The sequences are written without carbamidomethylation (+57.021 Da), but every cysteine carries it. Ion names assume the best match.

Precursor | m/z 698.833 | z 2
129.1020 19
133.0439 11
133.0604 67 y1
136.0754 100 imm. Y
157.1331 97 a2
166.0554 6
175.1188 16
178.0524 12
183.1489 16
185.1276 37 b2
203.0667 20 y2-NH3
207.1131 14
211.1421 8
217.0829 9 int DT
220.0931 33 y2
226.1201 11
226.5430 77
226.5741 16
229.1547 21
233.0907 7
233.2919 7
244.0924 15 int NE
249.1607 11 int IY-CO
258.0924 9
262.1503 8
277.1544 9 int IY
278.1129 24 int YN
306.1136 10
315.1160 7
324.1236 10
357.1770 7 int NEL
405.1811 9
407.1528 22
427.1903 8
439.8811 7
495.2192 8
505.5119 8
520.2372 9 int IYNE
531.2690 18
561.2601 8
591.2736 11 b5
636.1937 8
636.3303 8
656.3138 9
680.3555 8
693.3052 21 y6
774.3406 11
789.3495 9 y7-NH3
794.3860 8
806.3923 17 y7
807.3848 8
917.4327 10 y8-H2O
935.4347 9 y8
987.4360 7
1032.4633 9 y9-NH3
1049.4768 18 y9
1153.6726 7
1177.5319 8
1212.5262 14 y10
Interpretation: AIYNELKDTESN
Certainty: 0.99
Chemical formula: C59H93N15O24 | Calculated monoisotopic mass: 1395.6518 Da | Intensity explained: 55% | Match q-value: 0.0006 | Taxon: Fervidobacterium changbaicum | Neutral mass: 1395.651 Da

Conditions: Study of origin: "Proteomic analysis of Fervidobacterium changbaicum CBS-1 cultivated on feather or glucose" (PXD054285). Sample from Fervidobacterium changbaicum. Protein digestion was performed with trypsin. Instrument used: Orbitrap Exploris 480.